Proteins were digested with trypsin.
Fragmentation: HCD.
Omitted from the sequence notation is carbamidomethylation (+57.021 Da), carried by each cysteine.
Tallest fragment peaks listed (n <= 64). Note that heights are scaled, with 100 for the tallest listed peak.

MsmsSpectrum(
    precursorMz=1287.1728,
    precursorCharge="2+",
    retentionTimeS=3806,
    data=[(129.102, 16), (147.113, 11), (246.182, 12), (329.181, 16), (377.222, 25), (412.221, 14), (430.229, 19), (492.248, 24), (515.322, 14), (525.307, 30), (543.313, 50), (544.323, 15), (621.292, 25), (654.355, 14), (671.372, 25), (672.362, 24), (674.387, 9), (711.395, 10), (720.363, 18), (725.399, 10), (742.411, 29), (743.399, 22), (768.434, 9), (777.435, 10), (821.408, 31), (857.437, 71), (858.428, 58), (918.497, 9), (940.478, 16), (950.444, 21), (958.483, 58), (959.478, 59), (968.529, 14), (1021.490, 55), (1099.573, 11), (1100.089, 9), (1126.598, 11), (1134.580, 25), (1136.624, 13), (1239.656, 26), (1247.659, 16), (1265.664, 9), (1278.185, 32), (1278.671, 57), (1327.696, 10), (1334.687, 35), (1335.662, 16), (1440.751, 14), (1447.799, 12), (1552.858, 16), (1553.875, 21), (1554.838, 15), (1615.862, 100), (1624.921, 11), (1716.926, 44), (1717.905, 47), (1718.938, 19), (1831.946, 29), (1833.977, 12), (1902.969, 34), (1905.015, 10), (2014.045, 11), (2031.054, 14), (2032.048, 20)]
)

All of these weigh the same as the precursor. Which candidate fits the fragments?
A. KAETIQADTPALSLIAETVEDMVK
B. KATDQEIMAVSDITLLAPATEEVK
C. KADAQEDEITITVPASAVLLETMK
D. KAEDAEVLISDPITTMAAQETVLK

A, namely KAETIQADTPALSLIAETVEDMVK. Matched b and y ions per candidate: 26 for A, 2 for B, 1 for C and 3 for D.

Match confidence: 99%
What each peak is:
129.102	y1-H2O
147.113	y1
246.182	y2
329.181	b3
377.222	y3
412.221	b4-H2O
430.229	b4
492.248	y4
515.322	a5
525.307	b5-H2O
543.313	b5
621.292	y5
654.355	b6-NH3
671.372	b6
711.395	b14-H2O++
720.363	y6
742.411	b7
821.408	y7
857.437	b8
918.497	b18-H2O++
940.478	b9-H2O
950.444	y8
958.483	b9
959.478	b9 isotope
968.529	b19-NH3++
1021.490	y9
1134.580	y10
1239.656	b12
1247.659	y11
1278.185	precursor-H2O++
1278.671	precursor-NH3++
1334.687	y12
1552.858	b15
1615.862	y15
1716.926	y16
1831.946	y17
1902.969	y18
2031.054	y19
2032.048	y19 isotope